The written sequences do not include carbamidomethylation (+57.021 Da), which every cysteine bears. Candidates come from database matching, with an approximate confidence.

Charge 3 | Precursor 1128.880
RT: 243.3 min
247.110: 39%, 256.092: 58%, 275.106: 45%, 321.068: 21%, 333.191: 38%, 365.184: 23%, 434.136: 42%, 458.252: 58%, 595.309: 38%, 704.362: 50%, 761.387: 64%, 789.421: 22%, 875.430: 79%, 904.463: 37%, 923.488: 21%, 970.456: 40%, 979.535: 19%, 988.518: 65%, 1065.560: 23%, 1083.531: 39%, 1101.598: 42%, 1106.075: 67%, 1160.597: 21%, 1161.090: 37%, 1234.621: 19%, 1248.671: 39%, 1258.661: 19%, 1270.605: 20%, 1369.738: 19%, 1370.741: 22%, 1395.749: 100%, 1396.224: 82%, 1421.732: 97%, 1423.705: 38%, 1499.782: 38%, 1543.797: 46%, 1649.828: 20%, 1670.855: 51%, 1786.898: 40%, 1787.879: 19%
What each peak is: y2 at 333.191; y7 at 970.456; y8 at 1083.531; y12 at 1421.732; y14 at 1649.828; y15 at 1786.898; y19^2+ at 1106.075; y21^2+ at 1234.621; y24^2+ at 1396.224; b4 at 434.136; y20-H2O^2+ at 1161.090; b3-H2O at 256.092
Suggested sequence: DSACCPLLEQPN(+0.98)IVHDLPAAVLSYCQVWK - 0.85 / another sequence or form - 0.15
Molecular formula: C149H230N38O46S3
Calculated mass: 3383.5989 Da
Neutral mass: 3383.618 Da

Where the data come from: The sample analysed here came from Homo sapiens. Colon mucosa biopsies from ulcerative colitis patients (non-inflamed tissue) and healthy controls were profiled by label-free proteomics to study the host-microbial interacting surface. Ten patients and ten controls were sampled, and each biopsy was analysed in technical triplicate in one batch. Conditions of this sample: material: colon mucosa biopsy (sigmoid); clinical group: ulcerative colitis (non-inflamed tissue); method: nanoLC C18, Q Exactive Plus, positive DDA, label-free. Proteolysis was carried out with trypsin. Peptides were fragmented with HCD.